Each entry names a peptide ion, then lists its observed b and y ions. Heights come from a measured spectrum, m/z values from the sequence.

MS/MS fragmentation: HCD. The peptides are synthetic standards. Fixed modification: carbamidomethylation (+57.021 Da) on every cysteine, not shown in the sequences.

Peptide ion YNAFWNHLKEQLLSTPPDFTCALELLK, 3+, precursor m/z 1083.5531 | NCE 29
147.113  52 [y1]
260.197  74 [y2]
278.114  152 [b2]
349.151  186 [b3]
373.281  43 [y3]
653.839  56 [y11^2+]
702.366  999 [y12^2+]
716.344  63 [b11^2+]
752.889  97 [y13^2+]
772.886  166 [b12^2+]
829.428  162 [b13^2+]
923.468  167 [b15^2+]
933.400  58 [b7]
947.523  64 [y8]
1046.484  129 [b8]
1094.591  71 [y9]
1306.671  221 [y11]
1403.724  786 [y12]
1504.772  84 [y13]
1591.804  104 [y14]

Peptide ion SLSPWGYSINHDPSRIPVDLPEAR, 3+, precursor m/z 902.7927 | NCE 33
175.119  157 [y1]
201.123  372 [b2]
246.156  375 [y2]
288.155  135 [b3]
472.251  71 [y4]
571.287  20 [b5]
585.336  904 [y5]
628.309  28 [b6]
675.380  999 [y12^2+]
700.362  23 [y6]
732.894  59 [y13^2+]
801.423  181 [y14^2+]
858.445  225 [y15^2+]
896.484  147 [y8]
914.987  96 [y16^2+]
958.503  378 [y17^2+]
1009.568  50 [y9]
1040.035  183 [y18^2+]
1061.521  27 [b19^2+]
1068.545  664 [y19^2+]
1161.585  236 [y20^2+]
1210.111  295 [y21^2+]
1253.627  98 [y22^2+]
1349.754  139 [y12]
1357.617  42 [b12]

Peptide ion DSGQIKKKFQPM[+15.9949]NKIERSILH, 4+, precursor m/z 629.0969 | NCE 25
156.077  24 [y1]
203.066  2 [b2]
269.161  1 [y2]
388.146  2 [b4]
443.261  2 [b8^2+]
451.915  2 [y11^3+]
501.230  1 [b5]
516.795  1 [b9^2+]
580.825  8 [b10^2+]
586.322  3 [y14^3+]
629.351  999 [b11^2+]
671.719  4 [y16^3+]
677.369  10 [y11^2+]
709.414  4 [y17^3+]
749.076  3 [b19^3+]
771.107  4 [y19^3+]
786.770  28 [b20^3+]
814.932  1 [y13^2+]

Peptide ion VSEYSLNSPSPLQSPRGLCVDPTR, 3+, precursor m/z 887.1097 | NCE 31
175.119  74 [y1]
187.108  45 [b2]
316.150  73 [b3]
373.219  999 [y3]
479.214  24 [b4]
566.246  18 [b5]
585.806  25 [y10^2+]
629.322  43 [y11^2+]
679.330  11 [b6]
693.351  32 [y12^2+]
749.893  10 [y13^2+]
793.373  10 [b7]
798.420  94 [y14^2+]
841.936  34 [y15^2+]
880.405  9 [b8]
890.462  518 [y16^2+]
917.451  24 [y8]
933.978  273 [y17^2+]
991.000  330 [y18^2+]
1047.542  145 [y19^2+]
1073.552  9 [y9]
1091.058  191 [y20^2+]
1172.589  68 [y21^2+]
1237.111  8 [y22^2+]

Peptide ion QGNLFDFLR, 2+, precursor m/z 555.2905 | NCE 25
175.119  130 [y1]
186.087  97 [b2]
288.203  108 [y2]
300.130  106 [b3]
349.187  8 [y5^2+]
405.729  20 [y6^2+]
413.214  64 [b4]
435.271  281 [y3]
462.751  20 [y7^2+]
550.298  830 [y4]
560.283  23 [b5]
675.310  14 [b6]
697.367  999 [y5]
810.451  192 [y6]
822.378  5 [b7]
924.494  155 [y7]
935.462  4 [b8]
981.515  109 [y8]

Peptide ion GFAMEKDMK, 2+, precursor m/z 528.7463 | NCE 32
147.113  365 [y1]
205.097  844 [b2]
276.134  476 [b3]
278.153  999 [y2]
391.183  122 [y6^2+]
393.180  211 [y3]
407.175  22 [b4]
426.701  315 [y7^2+]
500.236  103 [y8^2+]
521.275  245 [y4]
536.217  40 [b5]
650.318  376 [y5]
664.312  19 [b6]
779.339  482 [b7]
781.358  601 [y6]
852.395  926 [y7]
910.380  41 [b8]

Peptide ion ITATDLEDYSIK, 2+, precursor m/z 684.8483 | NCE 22
147.113  44 [y1]
215.139  489 [b2]
260.197  10 [y2]
286.176  33 [b3]
347.229  64 [y3]
387.224  85 [b4]
502.251  113 [b5]
510.292  61 [y4]
542.264  33 [y9^2+]
577.782  135 [y10^2+]
615.335  50 [b6]
625.319  78 [y5]
628.306  175 [y11^2+]
744.377  21 [b7]
754.362  200 [y6]
859.404  19 [b8]
867.446  195 [y7]
982.473  353 [y8]
1022.468  8 [b9]
1083.520  462 [y9]
1154.558  999 [y10]
1255.605  283 [y11]

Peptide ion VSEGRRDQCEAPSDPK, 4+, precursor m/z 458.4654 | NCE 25
147.113  43 [y1]
187.108  33 [b2]
244.166  999 [y2]
272.142  49 [y5^2+]
307.661  3 [y6^2+]
359.193  10 [y3]
363.502  24 [b9^3+]
400.704  23 [b7^2+]
406.516  299 [b10^3+]
430.195  69 [b11^3+]
446.225  51 [y4]
462.546  6 [b12^3+]
464.733  9 [b8^2+]
491.556  3 [b13^3+]
505.904  4 [y13^3+]
516.227  44 [y9^2+]
529.899  5 [b14^3+]
543.277  622 [y5]
544.749  103 [b9^2+]
548.918  42 [y14^3+]
577.929  325 [y15^3+]
609.270  950 [b10^2+]
614.314  40 [y6]
644.789  930 [b11^2+]
736.831  59 [b13^2+]
743.357  4 [y7]
794.344  5 [b14^2+]
800.401  6 [b7]

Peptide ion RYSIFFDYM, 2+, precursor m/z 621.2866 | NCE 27
150.058  211 [y1]
313.122  202 [y2]
320.172  6 [b2]
334.182  5 [b5^2+]
407.204  13 [b3]
407.716  16 [b6^2+]
428.149  19 [y3]
465.229  18 [b7^2+]
520.288  128 [b4]
546.761  7 [b8^2+]
575.217  14 [y4]
667.356  293 [b5]
722.285  8 [y5]
814.425  167 [b6]
835.370  4 [y6]
929.452  999 [b7]
1092.515  310 [b8]